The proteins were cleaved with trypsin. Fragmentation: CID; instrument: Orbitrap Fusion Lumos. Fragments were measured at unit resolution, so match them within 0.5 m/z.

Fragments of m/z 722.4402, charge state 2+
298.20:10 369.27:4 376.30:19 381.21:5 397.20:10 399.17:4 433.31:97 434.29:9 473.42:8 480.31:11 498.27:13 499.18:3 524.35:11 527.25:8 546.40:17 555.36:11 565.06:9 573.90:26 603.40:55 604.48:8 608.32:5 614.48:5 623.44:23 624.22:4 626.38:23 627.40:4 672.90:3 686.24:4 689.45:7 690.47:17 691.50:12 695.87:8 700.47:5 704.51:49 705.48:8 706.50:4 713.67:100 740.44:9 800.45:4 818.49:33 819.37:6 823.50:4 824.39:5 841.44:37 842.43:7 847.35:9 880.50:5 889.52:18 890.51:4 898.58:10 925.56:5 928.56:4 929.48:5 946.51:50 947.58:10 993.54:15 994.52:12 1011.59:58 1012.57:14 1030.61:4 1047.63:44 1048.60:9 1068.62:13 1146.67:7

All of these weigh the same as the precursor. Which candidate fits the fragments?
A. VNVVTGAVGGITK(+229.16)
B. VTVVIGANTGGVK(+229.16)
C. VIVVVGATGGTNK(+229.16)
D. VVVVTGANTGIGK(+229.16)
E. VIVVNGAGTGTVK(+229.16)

D; VVVVTGANTGIGK(+229.16). Match counts for b and y ions: 5 for A, 5 for B, 4 for C, 25 for D and 3 for E.

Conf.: very strong
Identified fragments:
713.67  p-H2O++
433.31  y(2)+
1011.59  b(11)+
603.40  y(4)+
946.51  y(8)+
704.51  y(5)+
1047.63  y(9)+
841.44  b(9)+
818.49  y(6)+
573.90  y(10)++
626.38  b(7)+
623.44  y(11)++
376.30  y(1)+
889.52  y(7)+
546.40  y(3)+
993.54  b(11)-H2O+
1012.57  b(11)+ iso1
498.27  b(5)+
1068.62  b(12)+
480.31  b(5)-H2O+
555.36  b(6)+
524.35  y(9)++
947.58  y(8)+ iso1
397.20  b(4)+
298.20  b(3)+
898.58  b(10)+
1048.60  y(9)+ iso1
434.29  y(2)+ iso1
740.44  b(8)+
705.48  y(5)+ iso1
604.48  y(4)+ iso1
842.43  b(9)+ iso1
1146.67  y(10)+
819.37  y(6)+ iso1
608.32  b(7)-H2O+
880.50  b(10)-H2O+
824.39  b(9)-NH3+
929.48  y(8)-NH3+
823.50  b(9)-H2O+
369.27  a(4)+
928.56  y(8)-H2O+
890.51  y(7)+ iso1
800.45  y(6)-H2O+
627.40  b(7)+ iso1
1030.61  y(9)-NH3+
499.18  b(5)+ iso1
672.90  y(12)++